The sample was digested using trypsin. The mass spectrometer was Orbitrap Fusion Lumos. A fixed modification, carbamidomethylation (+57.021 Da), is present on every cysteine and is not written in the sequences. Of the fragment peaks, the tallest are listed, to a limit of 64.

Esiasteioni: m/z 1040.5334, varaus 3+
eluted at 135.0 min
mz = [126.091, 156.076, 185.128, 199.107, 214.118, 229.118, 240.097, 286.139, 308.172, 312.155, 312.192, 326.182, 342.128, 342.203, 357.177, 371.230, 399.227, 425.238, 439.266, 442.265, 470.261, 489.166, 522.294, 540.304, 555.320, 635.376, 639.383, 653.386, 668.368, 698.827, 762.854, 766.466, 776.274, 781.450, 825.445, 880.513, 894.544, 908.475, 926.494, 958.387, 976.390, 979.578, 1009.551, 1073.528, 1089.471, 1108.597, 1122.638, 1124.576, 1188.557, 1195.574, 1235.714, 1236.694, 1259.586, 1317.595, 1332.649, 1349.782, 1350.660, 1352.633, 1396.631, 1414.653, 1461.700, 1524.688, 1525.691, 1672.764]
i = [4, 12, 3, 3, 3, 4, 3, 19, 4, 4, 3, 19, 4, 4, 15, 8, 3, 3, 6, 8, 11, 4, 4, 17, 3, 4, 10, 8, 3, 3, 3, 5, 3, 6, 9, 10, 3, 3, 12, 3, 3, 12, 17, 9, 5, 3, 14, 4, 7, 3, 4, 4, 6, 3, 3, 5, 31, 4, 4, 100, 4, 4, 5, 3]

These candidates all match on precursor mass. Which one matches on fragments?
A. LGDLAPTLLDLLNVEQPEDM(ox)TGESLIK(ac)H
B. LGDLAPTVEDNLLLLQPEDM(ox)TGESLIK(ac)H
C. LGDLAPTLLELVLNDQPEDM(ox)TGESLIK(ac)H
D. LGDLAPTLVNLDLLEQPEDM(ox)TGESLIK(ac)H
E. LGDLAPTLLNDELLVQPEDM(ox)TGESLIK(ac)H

Candidate A.

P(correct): 0.90
What each peak is:
mz,ion
126.091,immonium K(ac)-NH3
156.076,y_1
185.128,int(LA)
199.107,int(PT)
214.118,int(NV)
229.118,int(DL)
286.139,b_3
308.172,y_2-H2O
312.192,int(PTL)
326.182,y_2
342.128,int(PED)
342.203,int(LLD)
357.177,int(VEQ)
371.230,a_4
399.227,b_4
439.266,y_3
442.265,a_5
470.261,b_5
489.166,int(PEDM(ox))
540.304,int(PTLLD)
639.383,y_5
653.386,int(PTLLDL)
668.368,b_7
698.827,y_12-H2O++
762.854,y_13-H2O++
781.450,b_8
825.445,y_7
908.475,y_8-H2O
926.494,y_8
1009.551,b_10
1073.528,y_9
1122.638,b_11
1188.557,y_10
1235.714,b_12
1317.595,y_11
1349.782,b_13
1350.660,y_12-CH4SO
1396.631,y_12-H2O
1414.653,y_12
1524.688,y_13-H2O
1525.691,y_13-NH3